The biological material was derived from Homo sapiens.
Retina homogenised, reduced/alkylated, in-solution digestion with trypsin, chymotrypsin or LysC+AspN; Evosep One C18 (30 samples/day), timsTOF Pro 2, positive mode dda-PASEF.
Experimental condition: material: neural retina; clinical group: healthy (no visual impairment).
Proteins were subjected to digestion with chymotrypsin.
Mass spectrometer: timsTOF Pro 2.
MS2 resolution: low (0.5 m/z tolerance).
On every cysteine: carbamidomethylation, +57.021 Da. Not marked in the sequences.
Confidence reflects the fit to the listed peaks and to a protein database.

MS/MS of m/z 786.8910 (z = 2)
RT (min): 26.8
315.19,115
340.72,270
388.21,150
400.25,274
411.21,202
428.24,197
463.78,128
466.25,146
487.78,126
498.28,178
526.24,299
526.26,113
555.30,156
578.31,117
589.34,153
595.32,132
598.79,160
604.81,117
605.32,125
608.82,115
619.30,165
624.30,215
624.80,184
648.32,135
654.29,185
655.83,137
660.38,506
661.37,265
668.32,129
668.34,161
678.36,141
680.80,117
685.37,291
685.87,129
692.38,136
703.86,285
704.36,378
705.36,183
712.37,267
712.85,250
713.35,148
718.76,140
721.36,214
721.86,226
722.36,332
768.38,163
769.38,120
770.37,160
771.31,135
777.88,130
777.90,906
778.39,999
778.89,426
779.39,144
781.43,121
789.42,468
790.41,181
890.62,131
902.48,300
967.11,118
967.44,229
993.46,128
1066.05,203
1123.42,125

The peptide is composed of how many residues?
The peptide is 14 residues long.

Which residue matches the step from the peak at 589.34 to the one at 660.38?
The gap equals 71.04 and corresponds to alanine (A), which has a residue mass of 71.04.

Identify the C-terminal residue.
Leucine or isoleucine (L/I)

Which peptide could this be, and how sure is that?
QADIDQLEAEKAEL
Assignment confidence: almost certain

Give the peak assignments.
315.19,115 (b3)
340.72,270 (unknown)
388.21,150 (unknown)
400.25,274 (a4)
411.21,202 (b4-NH3)
428.24,197 (b4)
463.78,128 (unknown)
466.25,146 (unknown)
487.78,126 (unknown)
498.28,178 (unknown)
526.24,299 (b5-NH3)
526.26,113 (unknown)
555.30,156 (unknown)
578.31,117 (unknown)
589.34,153 (y5)
595.32,132 (unknown)
598.79,160 (unknown)
604.81,117 (unknown)
605.32,125 (unknown)
608.82,115 (unknown)
619.30,165 (unknown)
624.30,215 (unknown)
624.80,184 (unknown)
648.32,135 (unknown)
654.29,185 (b6-NH3)
655.83,137 (unknown)
660.38,506 (y6)
661.37,265 (y6 iso1)
668.32,129 (unknown)
668.34,161 (unknown)
678.36,141 (unknown)
680.80,117 (unknown)
685.37,291 (unknown)
685.87,129 (unknown)
692.38,136 (unknown)
703.86,285 (unknown)
704.36,378 (unknown)
705.36,183 (unknown)
712.37,267 (unknown)
712.85,250 (unknown)
713.35,148 (unknown)
718.76,140 (unknown)
721.36,214 (unknown)
721.86,226 (unknown)
722.36,332 (unknown)
768.38,163 (unknown)
769.38,120 (unknown)
770.37,160 (unknown)
771.31,135 (unknown)
777.88,130 (unknown)
777.90,906 (precursor-H2O++)
778.39,999 (unknown)
778.89,426 (unknown)
779.39,144 (unknown)
781.43,121 (unknown)
789.42,468 (y7)
790.41,181 (y7 iso1)
890.62,131 (unknown)
902.48,300 (y8)
967.11,118 (unknown)
967.44,229 (b9-NH3)
993.46,128 (unknown)
1066.05,203 (unknown)
1123.42,125 (unknown)

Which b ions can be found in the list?
b3 and b4.

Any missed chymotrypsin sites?
1 missed, following L7.

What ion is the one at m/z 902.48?
That peak, m/z 902.48, is y8: the last 8 residues (LEAEKAEL), charge 1+.